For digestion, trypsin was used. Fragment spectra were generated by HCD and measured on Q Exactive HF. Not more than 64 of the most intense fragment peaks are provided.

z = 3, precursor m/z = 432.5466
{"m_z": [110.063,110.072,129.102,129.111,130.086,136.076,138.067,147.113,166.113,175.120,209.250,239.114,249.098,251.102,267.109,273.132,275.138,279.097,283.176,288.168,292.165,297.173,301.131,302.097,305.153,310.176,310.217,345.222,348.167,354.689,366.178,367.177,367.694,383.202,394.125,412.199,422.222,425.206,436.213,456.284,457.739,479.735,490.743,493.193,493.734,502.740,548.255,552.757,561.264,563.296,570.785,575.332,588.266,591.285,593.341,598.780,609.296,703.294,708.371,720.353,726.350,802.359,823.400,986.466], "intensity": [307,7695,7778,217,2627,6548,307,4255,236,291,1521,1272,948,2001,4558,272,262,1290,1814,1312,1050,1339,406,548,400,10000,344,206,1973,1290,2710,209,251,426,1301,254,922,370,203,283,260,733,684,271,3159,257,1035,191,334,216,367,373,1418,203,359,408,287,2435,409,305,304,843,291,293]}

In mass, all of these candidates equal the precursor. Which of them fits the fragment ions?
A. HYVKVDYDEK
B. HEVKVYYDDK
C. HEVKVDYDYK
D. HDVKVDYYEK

C: HEVKVDYDYK. Looking at matched b and y ions, we get 2 for A, 7 for B, 15 for C and 1 for D.

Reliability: 99%
Fragment ions:
| m/z | ion |
|---|---|
| 110.072 | imm(H) |
| 129.102 | y(1)-H2O |
| 130.086 | y(1)-NH3 |
| 136.076 | imm(Y) |
| 147.113 | y(1) |
| 239.114 | a(2) |
| 249.098 | b(2)-H2O |
| 251.102 | DY-CO internal |
| 267.109 | b(2) |
| 279.097 | DY internal |
| 288.168 | b(5)-H2O++ |
| 292.165 | y(2)-H2O |
| 297.173 | b(5)++ |
| 310.176 | y(2) |
| 348.167 | b(3)-H2O |
| 354.689 | b(6)++ |
| 366.178 | b(3) |
| 394.125 | DYD internal |
| 425.206 | y(3) |
| 436.213 | b(7)++ |
| 456.284 | EVKV internal |
| 493.193 | VDYD internal |
| 493.734 | b(8)++ |
| 570.785 | y(9)-H2O++ |
| 575.332 | b(5)-H2O |
| 588.266 | y(4) |
| 593.341 | b(5) |
| 703.294 | y(5) |
| 708.371 | b(6) |
| 802.359 | y(6) |
| 986.466 | b(8) |